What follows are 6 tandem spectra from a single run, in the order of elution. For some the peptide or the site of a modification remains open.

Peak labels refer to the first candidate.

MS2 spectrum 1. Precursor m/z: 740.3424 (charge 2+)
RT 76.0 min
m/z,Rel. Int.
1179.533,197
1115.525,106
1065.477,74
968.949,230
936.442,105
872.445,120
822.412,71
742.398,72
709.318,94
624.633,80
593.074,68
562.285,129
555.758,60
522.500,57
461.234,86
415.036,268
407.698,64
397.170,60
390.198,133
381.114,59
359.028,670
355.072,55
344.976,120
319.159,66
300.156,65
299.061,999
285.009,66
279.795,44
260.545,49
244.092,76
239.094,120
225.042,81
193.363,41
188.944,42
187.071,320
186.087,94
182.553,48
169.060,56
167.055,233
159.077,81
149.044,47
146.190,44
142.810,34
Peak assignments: 319.159 is y3, 390.198 is y4, 461.234 is y5, 562.285 is y6, 709.318 is y7, 822.412 is y8, 936.442 is y9, 1065.477 is y10, 1179.533 is y11, 187.071 is b2, 300.156 is b3, 872.445 is y9-CH4SO, 1115.525 is y11-CH4SO, 169.060 is b2-H2O, 397.170 is b4-NH3, 159.077 is a2, 244.092 is internal-AGD
Proposed peptide: DALNENLM(+15.99)TAAGDK picked at isotope +1
Match confidence: 0.99
Competing matches: n/a
Chemical formula: C59H99N17O25S; Calculated monoisotopic mass: 1477.6719 Da; Matched intensity: 33%; Backbone bonds with an ion: 10 of 13; Organism: Bdellovibrio bacteriovorus; Residues whose order the peaks leave open: D1-A2, G12-K14

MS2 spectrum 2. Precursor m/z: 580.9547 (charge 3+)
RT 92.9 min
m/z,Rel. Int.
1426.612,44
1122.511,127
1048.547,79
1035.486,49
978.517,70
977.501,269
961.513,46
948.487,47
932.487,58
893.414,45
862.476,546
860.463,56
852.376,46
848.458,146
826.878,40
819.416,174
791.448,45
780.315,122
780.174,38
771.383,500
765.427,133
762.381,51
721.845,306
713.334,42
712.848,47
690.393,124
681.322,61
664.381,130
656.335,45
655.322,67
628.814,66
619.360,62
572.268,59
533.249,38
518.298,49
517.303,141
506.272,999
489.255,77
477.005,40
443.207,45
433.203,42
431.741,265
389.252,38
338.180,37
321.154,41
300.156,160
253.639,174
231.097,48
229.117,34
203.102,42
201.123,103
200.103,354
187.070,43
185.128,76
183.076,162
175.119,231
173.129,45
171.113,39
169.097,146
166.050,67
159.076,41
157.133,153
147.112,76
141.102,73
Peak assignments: 175.119 is y1, 338.180 is y2, 506.272 is y4, 253.639 is y4++, 619.360 is y5, 690.393 is y6, 791.448 is y7, 848.458 is y8, 628.814 is y12++, 721.845 is y14++, 771.383 is y15++, 200.103 is b2, 780.315 is b8, 1122.511 is b12, 321.154 is y2-NH3, 489.255 is y4-NH3, 712.848 is y14-H2O++, 713.334 is y14-NH3++, 762.381 is y15-H2O++, 183.076 is b2-NH3, 141.102 is internal-PA-CO, 157.133 is internal-AI-CO, 159.076 is internal-GT, 169.097 is internal-PA, 171.113 is internal-IG, 173.129 is internal-SI-CO, 185.128 is internal-AI, 187.070 is internal-GE, 201.123 is internal-SI
Proposed peptide: AQVGEGESIGTAIPAYR + a sodium ion in place of a proton (+21.982 Da) (site open)
Match confidence: 0.90
Competing matches: n/a
Organism: Bdellovibrio bacteriovorus

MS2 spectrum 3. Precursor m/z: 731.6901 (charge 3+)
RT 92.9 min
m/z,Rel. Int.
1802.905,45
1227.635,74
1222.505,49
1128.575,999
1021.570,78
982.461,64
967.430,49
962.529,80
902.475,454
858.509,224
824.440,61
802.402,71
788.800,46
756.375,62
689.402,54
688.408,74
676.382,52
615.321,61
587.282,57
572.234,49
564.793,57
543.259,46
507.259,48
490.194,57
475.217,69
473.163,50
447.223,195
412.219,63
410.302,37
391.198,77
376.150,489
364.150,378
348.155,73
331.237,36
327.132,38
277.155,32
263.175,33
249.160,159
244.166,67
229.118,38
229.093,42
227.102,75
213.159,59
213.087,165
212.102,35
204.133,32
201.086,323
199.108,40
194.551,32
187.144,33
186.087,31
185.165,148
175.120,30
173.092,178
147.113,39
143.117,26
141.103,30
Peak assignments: 147.113 is y1, 676.382 is y5, 902.475 is y7, 1128.575 is y9, 564.793 is y9++, 1227.635 is y10, 201.086 is b2, 364.150 is b3, 507.259 is y8-H2O++, 173.092 is a2, 199.108 is internal-PE-CO, 212.102 is internal-NP, 213.087 is internal-PD, 227.102 is internal-PE, 249.160 is internal-YI-CO, 277.155 is internal-YI, 327.132 is internal-NPD, 376.150 is internal-PDY, 391.198 is internal-YIN, 412.219 is internal-PEK(+57.02), 475.217 is internal-PDYV, 490.194 is internal-NPDY, 543.259 is internal-PEK(+57.02)M, 756.375 is internal-PEK(+57.02)MNV
Proposed peptide: AEYINPDYVPEPEK(+57.02)MNVK
Match confidence: 0.35
Competing matches: n/a

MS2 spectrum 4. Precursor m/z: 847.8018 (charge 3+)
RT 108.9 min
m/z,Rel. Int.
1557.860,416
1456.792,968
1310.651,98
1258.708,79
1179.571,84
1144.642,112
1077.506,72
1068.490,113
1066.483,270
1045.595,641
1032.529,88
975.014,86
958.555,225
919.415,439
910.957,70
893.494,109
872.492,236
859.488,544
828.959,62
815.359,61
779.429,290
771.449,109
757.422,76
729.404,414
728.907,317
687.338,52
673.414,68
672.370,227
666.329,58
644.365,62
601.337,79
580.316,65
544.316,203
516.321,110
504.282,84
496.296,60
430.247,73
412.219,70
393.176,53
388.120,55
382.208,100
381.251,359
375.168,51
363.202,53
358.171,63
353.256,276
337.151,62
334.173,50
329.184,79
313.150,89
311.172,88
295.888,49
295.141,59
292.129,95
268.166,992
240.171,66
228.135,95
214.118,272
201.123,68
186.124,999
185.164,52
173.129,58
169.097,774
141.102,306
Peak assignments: 673.414 is y5, 859.488 is y7, 430.247 is y7++, 958.555 is y8, 1045.595 is y9, 1144.642 is y10, 1258.708 is y11, 1456.792 is y13, 728.907 is y13++, 1557.860 is y14, 779.429 is y14++, 828.959 is y15++, 214.118 is b2, 311.172 is b3, 382.208 is b4, 757.422 is b7, 186.124 is a2, 141.102 is internal-PA-CO, 169.097 is internal-PA, 173.129 is internal-VT-CO, 201.123 is internal-VT, 228.135 is internal-GAV, 268.166 is internal-VPA, 292.129 is internal-YGA, 295.141 is internal-PTN-H2O, 313.150 is internal-PTN, 329.184 is internal-GAVT, 334.173 is internal-IYG, 381.251 is internal-PAVI, 412.219 is internal-PTNV, 544.316 is internal-PAVIY, 601.337 is internal-PAVIYG, 729.404 is y13++ iso1
Proposed peptide: NVPAVIYGAVTPTNVSVGEK(+57.02)EIVK
Match confidence: 0.50
Competing matches: NVPAVIYGAVTPTNVSVGEKEIVK(+57.02) (prob. 0.20)
The fragments leave the site open.

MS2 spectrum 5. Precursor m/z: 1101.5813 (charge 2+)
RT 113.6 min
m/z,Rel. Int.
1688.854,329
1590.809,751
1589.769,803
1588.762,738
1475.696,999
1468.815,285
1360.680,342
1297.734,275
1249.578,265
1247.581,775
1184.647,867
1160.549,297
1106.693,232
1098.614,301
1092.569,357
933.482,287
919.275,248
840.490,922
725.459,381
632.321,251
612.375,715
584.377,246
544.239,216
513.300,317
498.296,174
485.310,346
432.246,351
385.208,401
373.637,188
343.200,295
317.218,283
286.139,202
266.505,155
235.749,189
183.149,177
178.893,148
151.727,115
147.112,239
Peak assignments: 147.112 is y1, 317.218 is y3, 432.246 is y4, 1160.549 is y12, 1247.581 is y13, 1360.680 is y14, 1475.696 is y15, 1588.762 is y16, 343.200 is b3, 513.300 is b5, 612.375 is b6, 725.459 is b7, 840.490 is b8, 933.482 is b19-H2O++, 485.310 is a5, 584.377 is a6, 286.139 is internal-DGL, 385.208 is internal-VDGL, 1589.769 is y16 iso1
Proposed peptide: KVDGLVLDLSNNGGGSLEDAVK picked at isotope +2
Match confidence: 0.90
Competing matches: n/a
Chemical formula: C93H158N26O35; Calculated monoisotopic mass: 2199.1383 Da; Matched intensity: 62%; Backbone bonds with an ion: 10 of 21; Residues whose order the peaks leave open: K1-D3, G4-L5, N11-E18, A20-V21

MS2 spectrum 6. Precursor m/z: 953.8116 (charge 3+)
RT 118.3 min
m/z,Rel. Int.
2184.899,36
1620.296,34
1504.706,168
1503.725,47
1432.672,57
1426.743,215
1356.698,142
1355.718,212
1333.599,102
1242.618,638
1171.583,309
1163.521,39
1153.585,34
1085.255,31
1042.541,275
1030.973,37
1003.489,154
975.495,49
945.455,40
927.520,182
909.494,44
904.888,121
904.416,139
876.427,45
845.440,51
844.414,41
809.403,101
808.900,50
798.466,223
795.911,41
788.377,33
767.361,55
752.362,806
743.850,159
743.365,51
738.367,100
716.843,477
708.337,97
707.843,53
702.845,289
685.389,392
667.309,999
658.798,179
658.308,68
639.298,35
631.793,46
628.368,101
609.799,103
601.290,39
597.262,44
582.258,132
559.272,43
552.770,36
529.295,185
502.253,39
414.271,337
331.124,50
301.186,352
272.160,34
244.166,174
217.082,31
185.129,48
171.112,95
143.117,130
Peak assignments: 244.166 is y2, 301.186 is y3, 414.271 is y4, 529.295 is y5, 628.368 is y6, 685.389 is y7, 798.466 is y8, 927.520 is y9, 1042.541 is y10, 1171.583 is y11, 1242.618 is y12, 1355.718 is y13, 1426.743 is y14, 171.112 is b2, 272.160 is b3, 559.272 is b6, 767.361 is b8, 904.416 is b9, 1003.489 is b10, 502.253 is b10++, 552.770 is b11++, 609.799 is b12++, 1333.599 is b13, 667.309 is b13++, 1432.672 is b14, 716.843 is b14++, 1503.725 is b15, 752.362 is b15++, 808.900 is b16++, 844.414 is b17++, 1030.973 is b20++, 909.494 is y9-H2O, 1153.585 is y11-H2O, 601.290 is b12-NH3++, 658.308 is b13-H2O++, 658.798 is b13-NH3++, 707.843 is b14-H2O++, 708.337 is b14-NH3++, 743.365 is b15-H2O++, 743.850 is b15-NH3++, 143.117 is a2, 876.427 is a9, 975.495 is a10, 185.129 is internal-AI, 217.082 is internal-TD, 331.124 is internal-TND, 809.403 is b16++ iso1
Proposed peptide: GITDTAHAHVTNDVAIAEDELGVDIGPK picked at isotope +1
Match confidence: 0.99
Competing matches: n/a
Chemical formula: C122H196N34O45; Calculated monoisotopic mass: 2857.4094 Da; Matched intensity: 85%; Backbone bonds with an ion: 22 of 27; Organism: Bdellovibrio bacteriovorus; Residues whose order the peaks leave open: G1-I2, D4-A6, H7-A8, P27-K28

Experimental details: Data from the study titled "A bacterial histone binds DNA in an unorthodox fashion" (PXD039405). Conditions of this sample: organism: Bdellovibrio bacteriovorus; material: cells; extract: whole cell extract; method: Q Exactive, HCD, 120 min gradient. Digest: trypsin. The spectra were recorded with HCD fragmentation.